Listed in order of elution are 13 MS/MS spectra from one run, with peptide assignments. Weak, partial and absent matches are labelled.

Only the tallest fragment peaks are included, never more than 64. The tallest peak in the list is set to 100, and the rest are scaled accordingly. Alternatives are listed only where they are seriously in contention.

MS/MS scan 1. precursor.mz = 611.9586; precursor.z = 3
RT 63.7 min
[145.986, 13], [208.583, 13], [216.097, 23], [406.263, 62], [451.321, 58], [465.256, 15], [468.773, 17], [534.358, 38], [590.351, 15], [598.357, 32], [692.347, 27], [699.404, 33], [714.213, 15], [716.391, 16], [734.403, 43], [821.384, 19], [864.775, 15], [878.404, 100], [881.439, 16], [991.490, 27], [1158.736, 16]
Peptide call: (+304.21)-TPSSGM(+15.99)SS(+79.97)TM(+15.99)K(+304.21) (toss-up); else (+304.21)-TPSSGM(+15.99)S(+79.97)STM(+15.99)K(+304.21) (toss-up)
Taxon: Homo sapiens
Fragment assignments for the leading candidate: 451.321 y(1), 598.357 y(2), 699.404 y(3), 406.263 b(1), 590.351 b(3), 734.403 b(5), 881.439 b(6), 534.358 y(2)-CH4SO, 716.391 b(5)-H2O

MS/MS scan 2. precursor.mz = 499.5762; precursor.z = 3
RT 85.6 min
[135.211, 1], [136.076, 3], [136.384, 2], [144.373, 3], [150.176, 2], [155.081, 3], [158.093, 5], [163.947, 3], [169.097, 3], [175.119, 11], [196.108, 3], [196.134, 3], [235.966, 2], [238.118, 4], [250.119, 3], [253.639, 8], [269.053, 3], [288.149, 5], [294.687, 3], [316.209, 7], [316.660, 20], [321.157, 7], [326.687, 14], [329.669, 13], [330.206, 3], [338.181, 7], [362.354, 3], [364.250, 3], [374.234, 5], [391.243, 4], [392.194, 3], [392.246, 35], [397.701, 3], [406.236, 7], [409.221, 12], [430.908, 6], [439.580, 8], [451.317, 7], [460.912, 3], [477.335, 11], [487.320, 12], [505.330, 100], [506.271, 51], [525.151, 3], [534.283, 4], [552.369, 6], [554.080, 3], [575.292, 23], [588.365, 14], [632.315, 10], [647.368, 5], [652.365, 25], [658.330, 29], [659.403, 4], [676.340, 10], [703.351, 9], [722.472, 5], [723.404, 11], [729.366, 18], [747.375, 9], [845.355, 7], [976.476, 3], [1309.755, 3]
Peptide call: (+304.21)-SLM(+15.99)ATS(+79.97)PAYR (near certain)
Calculated monoisotopic mass: 1495.7067 Da
Bonds covered: 8 of 9
Taxon: Homo sapiens
Fragment assignments: 175.119 y(1), 338.181 y(2), 409.221 y(3), 506.271 y(4), 253.639 y(4)²⁺, 845.355 y(7), 392.246 b(1), 505.330 b(2), 652.365 b(3), 723.404 b(4), 158.093 y(1)-NH3, 321.157 y(2)-NH3, 392.194 y(3)-NH3, 575.292 y(5)-H3PO4, 288.149 y(5)-H3PO4²⁺, 676.340 y(6)-H3PO4, 747.375 y(7)-H3PO4, 487.320 b(2)-H2O, 588.365 b(3)-CH4SO, 659.403 b(4)-CH4SO, 364.250 a(1), 477.335 a(2), 169.097 int(PA), 269.053 int(TS(+79.97)), 136.076 Imm-Y

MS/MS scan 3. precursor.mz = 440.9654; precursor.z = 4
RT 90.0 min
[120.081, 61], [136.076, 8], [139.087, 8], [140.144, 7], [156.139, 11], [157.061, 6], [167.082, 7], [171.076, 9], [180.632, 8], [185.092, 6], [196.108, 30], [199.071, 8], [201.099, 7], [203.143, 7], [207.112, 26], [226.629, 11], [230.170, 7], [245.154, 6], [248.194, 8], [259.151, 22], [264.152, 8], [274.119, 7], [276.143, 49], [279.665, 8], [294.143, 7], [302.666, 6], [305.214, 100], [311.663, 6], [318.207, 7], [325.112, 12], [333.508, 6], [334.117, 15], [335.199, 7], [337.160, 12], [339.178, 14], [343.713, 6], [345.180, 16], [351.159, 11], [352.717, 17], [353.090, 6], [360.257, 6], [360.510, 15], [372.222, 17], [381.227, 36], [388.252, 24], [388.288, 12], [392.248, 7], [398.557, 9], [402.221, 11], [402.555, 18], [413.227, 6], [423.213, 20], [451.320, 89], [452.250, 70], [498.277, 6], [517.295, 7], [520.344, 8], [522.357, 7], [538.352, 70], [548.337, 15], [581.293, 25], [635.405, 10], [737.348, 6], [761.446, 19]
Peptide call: (+304.21)-M(+15.99)ESSFGS(+79.97)PSK(+304.21) (near certain)
Calculated monoisotopic mass: 1759.8349 Da
Bonds covered: 5 of 9
Taxon: Homo sapiens
Fragment assignments: 451.320 y(1), 538.352 y(2), 635.405 y(3), 318.207 y(3)²⁺, 452.250 b(1), 581.293 b(2), 520.344 y(2)-H2O, 352.717 y(4)-H3PO4²⁺, 761.446 y(5)-H3PO4, 381.227 y(5)-H3PO4²⁺, 498.277 y(7)-H3PO4²⁺, 517.295 b(2)-CH4SO, 737.348 b(4)-H2O, 120.081 Imm-F, 305.214 cleaved tag

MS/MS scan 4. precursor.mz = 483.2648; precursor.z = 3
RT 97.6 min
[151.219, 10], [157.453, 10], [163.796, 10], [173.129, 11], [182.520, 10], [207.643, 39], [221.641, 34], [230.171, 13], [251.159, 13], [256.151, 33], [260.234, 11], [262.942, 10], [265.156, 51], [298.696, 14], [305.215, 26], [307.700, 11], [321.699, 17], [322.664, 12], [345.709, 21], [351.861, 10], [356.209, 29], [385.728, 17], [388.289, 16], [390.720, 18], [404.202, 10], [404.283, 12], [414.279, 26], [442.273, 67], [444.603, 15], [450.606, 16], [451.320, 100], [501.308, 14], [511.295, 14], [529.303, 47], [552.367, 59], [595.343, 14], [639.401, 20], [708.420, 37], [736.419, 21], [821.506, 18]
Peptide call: (+304.21)-HSLS(+79.97)STK(+304.21) (near certain)
Calculated monoisotopic mass: 1446.7729 Da
Bonds covered: 6 of 6
Taxon: Homo sapiens
Fragment assignments: 451.320 y(1), 552.367 y(2), 639.401 y(3), 442.273 b(1), 221.641 b(1)²⁺, 529.303 b(2), 265.156 b(2)²⁺, 321.699 b(3)²⁺, 708.420 y(4)-H3PO4, 821.506 y(5)-H3PO4, 511.295 b(2)-H2O, 256.151 b(2)-H2O²⁺, 356.209 b(4)-H3PO4²⁺, 414.279 a(1), 501.308 a(2), 450.606 precursor-H3PO4³⁺, 305.215 cleaved tag

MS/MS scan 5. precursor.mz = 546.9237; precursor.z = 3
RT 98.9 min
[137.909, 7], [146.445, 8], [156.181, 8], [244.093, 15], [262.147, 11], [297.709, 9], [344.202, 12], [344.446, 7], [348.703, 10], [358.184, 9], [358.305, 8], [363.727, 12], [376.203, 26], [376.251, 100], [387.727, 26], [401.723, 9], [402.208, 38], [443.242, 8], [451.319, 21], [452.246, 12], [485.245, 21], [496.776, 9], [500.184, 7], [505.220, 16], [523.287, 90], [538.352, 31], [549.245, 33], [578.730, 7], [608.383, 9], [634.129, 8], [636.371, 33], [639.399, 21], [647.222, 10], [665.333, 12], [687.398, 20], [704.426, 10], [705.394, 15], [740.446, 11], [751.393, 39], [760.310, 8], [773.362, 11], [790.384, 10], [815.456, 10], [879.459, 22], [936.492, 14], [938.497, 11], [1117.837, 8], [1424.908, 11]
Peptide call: (+304.21)-AM(+15.99)LDQLM(+15.99)GTS(+79.97)R (likely); else (+304.21)-AM(+15.99)LDQLM(+15.99)GT(+79.97)SR (long shot)
Taxon: Homo sapiens
Fragment assignments for the leading candidate: 500.184 y(4), 647.222 y(5), 760.310 y(6), 376.251 b(1), 523.287 b(2), 636.371 b(3), 751.393 b(4), 879.459 b(5), 402.208 y(4)-H3PO4, 549.245 y(5)-H3PO4, 790.384 y(7)-H3PO4, 687.398 b(4)-CH4SO, 815.456 b(5)-CH4SO, 608.383 a(3), 244.093 int(DQ)

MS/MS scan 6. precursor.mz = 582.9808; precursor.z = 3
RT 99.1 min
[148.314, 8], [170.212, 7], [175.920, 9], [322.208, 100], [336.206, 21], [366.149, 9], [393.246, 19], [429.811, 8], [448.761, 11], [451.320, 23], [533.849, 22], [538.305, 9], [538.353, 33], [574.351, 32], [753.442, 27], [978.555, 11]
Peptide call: (+304.21)-SLS(+79.97)PPQSQSK(+304.21) (likely); else (+304.21)-S(+79.97)LSPPQSQSK(+304.21) (long shot)
Taxon: Homo sapiens
Fragment assignments for the leading candidate: 451.320 y(1), 538.353 y(2), 753.442 y(4), 978.555 y(6), 538.305 y(7)²⁺, 574.351 b(3)-H3PO4

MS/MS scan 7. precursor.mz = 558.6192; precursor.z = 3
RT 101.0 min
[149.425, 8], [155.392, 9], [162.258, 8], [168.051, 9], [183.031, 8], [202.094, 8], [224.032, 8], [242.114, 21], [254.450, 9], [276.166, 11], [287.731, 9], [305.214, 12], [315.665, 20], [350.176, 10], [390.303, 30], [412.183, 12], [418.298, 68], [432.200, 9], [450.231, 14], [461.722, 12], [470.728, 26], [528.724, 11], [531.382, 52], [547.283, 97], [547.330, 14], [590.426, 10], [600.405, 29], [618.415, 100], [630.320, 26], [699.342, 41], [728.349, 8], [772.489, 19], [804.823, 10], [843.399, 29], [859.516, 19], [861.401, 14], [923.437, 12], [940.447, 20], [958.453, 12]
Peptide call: (+304.21)-IISPGSST(+79.97)PSSTR (near certain)
Calculated monoisotopic mass: 1672.8358 Da
Bonds covered: 8 of 12
Taxon: Homo sapiens
Fragment assignments: 276.166 y(2), 450.231 y(4), 547.283 y(5), 528.724 y(10)²⁺, 418.298 b(1), 531.382 b(2), 618.415 b(3), 772.489 b(5), 859.516 b(6), 630.320 y(6)-H3PO4, 315.665 y(6)-H3PO4²⁺, 861.401 y(9)-H3PO4, 958.453 y(10)-H3PO4, 600.405 b(3)-H2O, 390.303 a(1), 242.114 int(SPG), 305.214 cleaved tag

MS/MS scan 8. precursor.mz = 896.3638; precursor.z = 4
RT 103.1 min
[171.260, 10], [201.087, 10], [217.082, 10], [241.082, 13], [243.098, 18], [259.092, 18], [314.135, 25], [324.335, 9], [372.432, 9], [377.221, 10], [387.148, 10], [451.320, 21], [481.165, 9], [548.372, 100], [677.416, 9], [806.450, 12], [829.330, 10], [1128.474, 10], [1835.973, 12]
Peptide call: (+42.01)-AEAEEQETGS(+79.97)LEESTDESEEEESEEEPK(+304.21) (long shot); else (+42.01)-AEAEEQETGSLEES(+79.97)TDESEEEESEEEPK(+304.21) (long shot); else (+42.01)-AEAEEQETGSLEESTDES(+79.97)EEEESEEEPK(+304.21) (long shot); else (+42.01)-AEAEEQETGSLEESTDESEEEES(+79.97)EEEPK(+304.21) (long shot)
Fragment assignments for the leading candidate: 451.320 y(1), 548.372 y(2), 677.416 y(3), 243.098 b(2), 314.135 b(3), 829.330 b(7), 201.087 int(EA), 217.082 int(ES), 241.082 int(EE-H2O), 259.092 int(EE), 387.148 int(EEQ)

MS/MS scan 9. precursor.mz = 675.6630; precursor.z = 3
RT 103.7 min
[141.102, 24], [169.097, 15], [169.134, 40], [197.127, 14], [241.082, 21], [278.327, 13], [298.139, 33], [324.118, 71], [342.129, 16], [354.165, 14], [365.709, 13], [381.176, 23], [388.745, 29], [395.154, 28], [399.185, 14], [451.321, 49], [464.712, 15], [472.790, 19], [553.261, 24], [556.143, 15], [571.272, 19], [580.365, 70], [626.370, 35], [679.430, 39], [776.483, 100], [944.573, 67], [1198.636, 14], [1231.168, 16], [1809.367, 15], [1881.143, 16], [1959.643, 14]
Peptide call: (+42.01)-S(+79.97)ETAPAETATPAPVEK(+304.21) (toss-up); else (+42.01)-SET(+79.97)APAETATPAPVEK(+304.21) (long shot); else (+42.01)-SETAPAETAT(+79.97)PAPVEK(+304.21) (long shot); else (+42.01)-SETAPAET(+79.97)ATPAPVEK(+304.21) (long shot)
Taxon: Homo sapiens
Fragment assignments for the leading candidate: 451.321 y(1), 580.365 y(2), 679.430 y(3), 776.483 y(4), 388.745 y(4)²⁺, 944.573 y(6), 472.790 y(6)²⁺, 241.082 b(2)-H3PO4, 342.129 b(3)-H3PO4, 141.102 int(AP-CO), 169.097 int(AP), 169.134 int(PV-CO), 197.127 int(PV), 298.139 int(PAE), 399.185 int(ETAP), 571.272 int(PAETAT)

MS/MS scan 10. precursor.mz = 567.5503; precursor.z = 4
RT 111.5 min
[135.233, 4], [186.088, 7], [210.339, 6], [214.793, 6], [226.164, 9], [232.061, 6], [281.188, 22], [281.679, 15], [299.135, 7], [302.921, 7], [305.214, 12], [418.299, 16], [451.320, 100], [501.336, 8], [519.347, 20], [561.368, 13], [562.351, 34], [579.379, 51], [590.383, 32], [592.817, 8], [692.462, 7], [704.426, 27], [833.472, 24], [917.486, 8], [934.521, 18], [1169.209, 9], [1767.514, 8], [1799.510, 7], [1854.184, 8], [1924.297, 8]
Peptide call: (+304.21)-LTANETQS(+79.97)ASSTLQK(+304.21) (long shot); else (+304.21)-LTANETQSAS(+79.97)STLQK(+304.21) (long shot); else (+304.21)-LTANETQSASS(+79.97)TLQK(+304.21) (long shot); else (+304.21)-LTANETQSASST(+79.97)LQK(+304.21) (long shot)
Taxon: Homo sapiens
Fragment assignments for the leading candidate: 451.320 y(1), 226.164 y(1)²⁺, 579.379 y(2), 692.462 y(3), 418.299 b(1), 519.347 b(2), 590.383 b(3), 704.426 b(4), 833.472 b(5), 934.521 b(6), 561.368 y(2)-H2O, 562.351 y(2)-NH3, 281.679 y(2)-NH3²⁺, 501.336 b(2)-H2O, 917.486 b(6)-NH3, 186.088 int(AN), 305.214 cleaved tag

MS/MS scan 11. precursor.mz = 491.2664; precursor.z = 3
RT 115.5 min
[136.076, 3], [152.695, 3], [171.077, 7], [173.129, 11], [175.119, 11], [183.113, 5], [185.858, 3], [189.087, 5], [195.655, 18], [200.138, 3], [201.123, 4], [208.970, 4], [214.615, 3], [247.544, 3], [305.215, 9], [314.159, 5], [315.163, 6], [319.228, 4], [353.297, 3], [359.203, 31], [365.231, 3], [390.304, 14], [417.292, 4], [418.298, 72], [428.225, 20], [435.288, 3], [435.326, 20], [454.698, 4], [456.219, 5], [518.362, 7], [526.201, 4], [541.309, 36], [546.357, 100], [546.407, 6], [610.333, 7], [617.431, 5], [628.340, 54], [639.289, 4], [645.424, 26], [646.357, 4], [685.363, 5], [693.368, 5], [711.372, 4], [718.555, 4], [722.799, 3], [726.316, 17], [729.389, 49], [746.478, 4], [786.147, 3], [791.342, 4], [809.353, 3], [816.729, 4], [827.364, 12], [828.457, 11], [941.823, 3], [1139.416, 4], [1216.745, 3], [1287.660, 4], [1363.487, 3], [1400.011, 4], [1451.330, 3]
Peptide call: (+304.21)-IQVTSLS(+79.97)PSR (near certain)
Calculated monoisotopic mass: 1470.7768 Da
Bonds covered: 8 of 9
Taxon: Homo sapiens
Fragment assignments: 175.119 y(1), 359.203 y(3), 526.201 y(4), 639.289 y(5), 726.316 y(6), 827.364 y(7), 418.298 b(1), 546.357 b(2), 645.424 b(3), 746.478 b(4), 428.225 y(4)-H3PO4, 214.615 y(4)-H3PO4²⁺, 541.309 y(5)-H3PO4, 628.340 y(6)-H3PO4, 729.389 y(7)-H3PO4, 809.353 y(7)-H2O, 828.457 y(8)-H3PO4, 390.304 a(1), 518.362 a(2), 617.431 a(3), 171.077 int(TS-H2O), 173.129 int(VT-CO), 183.113 int(VT-H2O), 189.087 int(TS), 201.123 int(VT), 305.215 cleaved tag

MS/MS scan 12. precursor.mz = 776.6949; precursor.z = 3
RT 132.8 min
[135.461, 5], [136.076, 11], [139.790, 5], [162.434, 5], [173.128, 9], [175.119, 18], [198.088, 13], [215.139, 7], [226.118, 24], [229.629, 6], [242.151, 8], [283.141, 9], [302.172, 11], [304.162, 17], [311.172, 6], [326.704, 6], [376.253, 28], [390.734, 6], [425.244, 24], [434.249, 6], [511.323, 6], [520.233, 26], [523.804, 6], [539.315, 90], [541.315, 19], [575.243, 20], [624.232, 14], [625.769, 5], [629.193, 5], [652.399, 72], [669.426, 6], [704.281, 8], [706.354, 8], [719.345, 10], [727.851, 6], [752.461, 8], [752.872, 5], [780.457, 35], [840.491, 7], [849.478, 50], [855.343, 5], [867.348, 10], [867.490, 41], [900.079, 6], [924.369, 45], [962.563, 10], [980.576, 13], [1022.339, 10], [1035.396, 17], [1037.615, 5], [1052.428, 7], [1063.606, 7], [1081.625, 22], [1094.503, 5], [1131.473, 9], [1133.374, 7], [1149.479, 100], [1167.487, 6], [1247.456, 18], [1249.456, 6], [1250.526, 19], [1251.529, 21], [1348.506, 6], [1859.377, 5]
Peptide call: (+304.21)-AYLQSITPQGYS(+79.97)DSEER (near certain)
Calculated monoisotopic mass: 2327.0643 Da
Bonds covered: 11 of 16
Taxon: Homo sapiens
Fragment assignments: 175.119 y(1), 304.162 y(2), 520.233 y(4), 1022.339 y(8), 1247.456 y(10), 624.232 y(10)²⁺, 1348.506 y(11), 376.253 b(1), 539.315 b(2), 652.399 b(3), 780.457 b(4), 867.490 b(5), 980.576 b(6), 1081.625 b(7), 704.281 y(6)-H3PO4, 867.348 y(7)-H3PO4, 924.369 y(8)-H3PO4, 1052.428 y(9)-H3PO4, 1133.374 y(9)-NH3, 1149.479 y(10)-H3PO4, 575.243 y(10)-H3PO4²⁺, 1250.526 y(11)-H3PO4, 625.769 y(11)-H3PO4²⁺, 849.478 b(5)-H2O, 962.563 b(6)-H2O, 1063.606 b(7)-H2O, 511.323 a(2), 752.461 a(4), 215.139 int(IT), 226.118 int(PQ), 242.151 int(LQ), 283.141 int(PQG), 302.172 int(SIT), 136.076 Imm-Y, 1251.529 y(11)-H3PO4 isotope

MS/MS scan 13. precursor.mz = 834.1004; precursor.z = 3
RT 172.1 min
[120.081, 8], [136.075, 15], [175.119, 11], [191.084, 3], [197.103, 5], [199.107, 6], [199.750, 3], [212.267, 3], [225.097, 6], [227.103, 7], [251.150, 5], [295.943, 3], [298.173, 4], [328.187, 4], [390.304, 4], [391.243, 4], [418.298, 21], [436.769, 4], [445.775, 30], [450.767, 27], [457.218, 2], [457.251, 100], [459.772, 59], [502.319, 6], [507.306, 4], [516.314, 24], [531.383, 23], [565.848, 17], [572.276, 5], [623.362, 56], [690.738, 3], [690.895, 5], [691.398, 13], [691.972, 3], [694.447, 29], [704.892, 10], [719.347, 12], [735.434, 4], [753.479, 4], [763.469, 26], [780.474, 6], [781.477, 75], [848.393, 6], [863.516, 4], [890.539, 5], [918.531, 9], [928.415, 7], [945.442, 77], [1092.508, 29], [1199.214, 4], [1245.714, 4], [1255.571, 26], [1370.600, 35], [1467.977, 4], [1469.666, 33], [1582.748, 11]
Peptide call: (+304.21)-ILYSHLVDYFPEFDGPQR (near certain)
Calculated monoisotopic mass: 2499.2759 Da
Bonds covered: 15 of 17
Taxon: Homo sapiens
Fragment assignments: 175.119 y(1), 457.251 y(4), 572.276 y(5), 719.347 y(6), 848.393 y(7), 945.442 y(8), 1092.508 y(9), 1255.571 y(10), 1370.600 y(11), 1469.666 y(12), 1582.748 y(13), 418.298 b(1), 531.383 b(2), 694.447 b(3), 781.477 b(4), 918.531 b(5), 459.772 b(5)²⁺, 516.314 b(6)²⁺, 565.848 b(7)²⁺, 1245.714 b(8), 623.362 b(8)²⁺, 704.892 b(9)²⁺, 928.415 y(8)-NH3, 763.469 b(4)-H2O, 450.767 b(5)-H2O²⁺, 507.306 b(6)-H2O²⁺, 390.304 a(1), 753.479 a(4), 890.539 a(5), 197.103 int(SH-CO), 199.107 int(PE-CO), 225.097 int(SH), 227.103 int(PE), 251.150 int(HL), 328.187 int(LVD), 120.081 Imm-F, 136.075 Imm-Y

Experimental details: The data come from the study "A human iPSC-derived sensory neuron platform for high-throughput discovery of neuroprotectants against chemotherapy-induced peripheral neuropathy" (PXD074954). Sample organism: Homo sapiens. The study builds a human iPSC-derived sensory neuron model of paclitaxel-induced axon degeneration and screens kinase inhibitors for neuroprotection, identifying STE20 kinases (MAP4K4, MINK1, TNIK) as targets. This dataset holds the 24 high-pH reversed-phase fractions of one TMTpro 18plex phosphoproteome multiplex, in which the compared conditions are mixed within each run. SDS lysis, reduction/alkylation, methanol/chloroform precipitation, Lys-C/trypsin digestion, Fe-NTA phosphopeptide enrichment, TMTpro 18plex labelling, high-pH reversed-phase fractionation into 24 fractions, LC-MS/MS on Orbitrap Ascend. Proteins were proteolysed with trypsin. Instrument: Orbitrap Ascend; fragmentation: HCD.